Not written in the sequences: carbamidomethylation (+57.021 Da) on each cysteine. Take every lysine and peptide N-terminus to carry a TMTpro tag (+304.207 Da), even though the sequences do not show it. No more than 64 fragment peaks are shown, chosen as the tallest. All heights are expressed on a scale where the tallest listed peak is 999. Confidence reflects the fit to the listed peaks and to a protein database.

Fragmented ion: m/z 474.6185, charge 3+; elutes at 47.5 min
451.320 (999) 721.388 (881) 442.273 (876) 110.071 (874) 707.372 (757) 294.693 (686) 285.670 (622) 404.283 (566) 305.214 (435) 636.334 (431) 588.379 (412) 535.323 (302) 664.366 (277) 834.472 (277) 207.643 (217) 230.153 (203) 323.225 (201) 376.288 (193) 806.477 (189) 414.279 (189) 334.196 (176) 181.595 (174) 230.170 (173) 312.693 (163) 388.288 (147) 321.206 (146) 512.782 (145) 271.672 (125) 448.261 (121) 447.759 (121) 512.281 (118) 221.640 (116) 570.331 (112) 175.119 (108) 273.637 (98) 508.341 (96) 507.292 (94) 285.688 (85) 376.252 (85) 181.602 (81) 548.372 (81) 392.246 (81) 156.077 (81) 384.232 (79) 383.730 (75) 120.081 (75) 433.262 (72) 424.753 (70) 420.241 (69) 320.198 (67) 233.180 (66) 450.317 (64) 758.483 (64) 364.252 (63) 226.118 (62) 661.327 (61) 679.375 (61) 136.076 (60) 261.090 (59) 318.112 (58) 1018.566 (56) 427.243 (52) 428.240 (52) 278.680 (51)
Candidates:
1. VMEGIHK (99%)
Modifications: only the fixed ones; Chemical formula: C51[13C]14H110N12[15N]4O16S; Precursor error: -1.5 ppm; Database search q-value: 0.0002; Protein: Molybdenum cofactor biosynthesis protein 1 (Mocs1, Q5RKZ7); Location: 199-205
Labelled peaks:
mz,ion
110.071,H immonium
261.090,int. ME
294.693,y2(2+)
305.214,tag ion
318.112,int. MEG
376.288,a1
404.283,b1
451.320,y1
535.323,b2
588.379,y2
664.366,b3
721.388,b4
758.483,y4
806.477,a5
834.472,b5
1018.566,y6

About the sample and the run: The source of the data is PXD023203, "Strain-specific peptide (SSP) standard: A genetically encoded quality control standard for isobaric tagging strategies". Taxon: Mus musculus. Recorded for this sample: material: liver; mixed channels: liver from 8 mouse strains (129S1/SvImJ, A/J, C57BL/6J, CAST/EiJ, NOD/ShiLtJ, NZO/HlLtJ, PWK/PhJ, WSB/EiJ). Peptides were generated by digestion with trypsin. Run on Orbitrap Eclipse, fragmented with HCD.